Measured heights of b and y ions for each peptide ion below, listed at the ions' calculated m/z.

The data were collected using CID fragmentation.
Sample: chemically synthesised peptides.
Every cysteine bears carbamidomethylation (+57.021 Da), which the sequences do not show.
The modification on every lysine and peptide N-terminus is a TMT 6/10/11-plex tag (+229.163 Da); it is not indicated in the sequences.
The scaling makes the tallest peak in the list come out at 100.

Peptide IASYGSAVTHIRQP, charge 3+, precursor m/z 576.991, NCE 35
1) mz=244.13 int=1 y2
2) mz=325.69 int=29 y5++
3) mz=343.25 int=5 b1
4) mz=376.21 int=36 y6++
5) mz=400.23 int=43 y3
6) mz=414.29 int=11 b2
7) mz=425.75 int=14 y7++
8) mz=461.27 int=16 y8++
9) mz=501.32 int=28 b3
10) mz=504.78 int=11 y9++
11) mz=513.31 int=68 y4
12) mz=533.29 int=24 y10++
13) mz=608.83 int=33 b10++
14) mz=614.83 int=3 y11++
15) mz=650.37 int=64 y5
16) mz=658.34 int=11 y12++
17) mz=664.39 int=14 b4
18) mz=665.37 int=24 b11++
19) mz=721.41 int=25 b5
20) mz=743.42 int=67 b12++
21) mz=751.42 int=100 y6
22) mz=807.45 int=53 b13++
23) mz=808.44 int=37 b6
24) mz=850.49 int=21 y7
25) mz=879.48 int=54 b7
26) mz=921.53 int=3 y8
27) mz=978.55 int=26 b8
28) mz=1008.56 int=1 y9
29) mz=1079.59 int=13 b9

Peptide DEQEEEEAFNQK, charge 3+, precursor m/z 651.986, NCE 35
1) mz=309.69 int=12 y3++
2) mz=345.20 int=6 b1
3) mz=376.28 int=100 y1
4) mz=383.23 int=29 y4++
5) mz=418.75 int=16 y5++
6) mz=474.24 int=4 b2
7) mz=483.27 int=10 y6++
8) mz=504.33 int=78 y2
9) mz=547.79 int=8 y7++
10) mz=602.30 int=29 b3
11) mz=612.31 int=6 y8++
12) mz=618.38 int=88 y3
13) mz=676.83 int=2 y9++
14) mz=731.34 int=20 b4
15) mz=740.86 int=4 y10++
16) mz=765.45 int=37 y4
17) mz=805.38 int=4 y11++
18) mz=836.48 int=8 y5
19) mz=860.38 int=29 b5
20) mz=989.43 int=14 b6
21) mz=1118.47 int=26 b7
22) mz=1189.51 int=39 b8
23) mz=1336.57 int=10 b9

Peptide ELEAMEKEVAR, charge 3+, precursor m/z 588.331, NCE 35
1) mz=175.12 int=10 y1
2) mz=246.16 int=2 y2
3) mz=345.22 int=14 y3
4) mz=359.21 int=8 b1
5) mz=416.27 int=27 y5++
6) mz=472.30 int=7 b2
7) mz=474.27 int=3 y4
8) mz=480.79 int=2 y6++
9) mz=546.31 int=4 y7++
10) mz=581.83 int=23 y8++
11) mz=601.34 int=11 b3
12) mz=645.36 int=16 b7++
13) mz=646.35 int=7 y9++
14) mz=672.38 int=8 b4
15) mz=702.89 int=14 y10++
16) mz=709.88 int=63 b8++
17) mz=759.42 int=41 b9++
18) mz=794.94 int=24 b10++
19) mz=803.42 int=100 b5
20) mz=831.52 int=2 y5
21) mz=932.46 int=6 b6

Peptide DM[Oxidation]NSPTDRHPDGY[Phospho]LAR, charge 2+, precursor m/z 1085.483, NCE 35
1) mz=345.20 int=9 b1
2) mz=602.27 int=2 y4
3) mz=606.28 int=3 b3
4) mz=659.29 int=68 y5
5) mz=693.31 int=4 b4
6) mz=698.83 int=1 b10++
7) mz=739.33 int=1 y12++
8) mz=756.34 int=5 b11++
9) mz=774.32 int=3 y6
10) mz=871.37 int=15 y7
11) mz=891.41 int=4 b6
12) mz=906.37 int=2 b13++
13) mz=913.39 int=48 y15++
14) mz=962.91 int=2 b14++
15) mz=998.43 int=8 b15++
16) mz=1006.43 int=100 b7
17) mz=1008.43 int=13 y8
18) mz=1162.54 int=6 b8
19) mz=1164.53 int=54 y9
20) mz=1279.56 int=2 y10
21) mz=1299.59 int=11 b9
22) mz=1380.61 int=3 y11
23) mz=1396.65 int=1 b10
24) mz=1477.66 int=6 y12
25) mz=1511.67 int=53 b11
26) mz=1564.69 int=3 y13
27) mz=1825.77 int=10 y15
28) mz=1924.81 int=1 b14
29) mz=1995.85 int=2 b15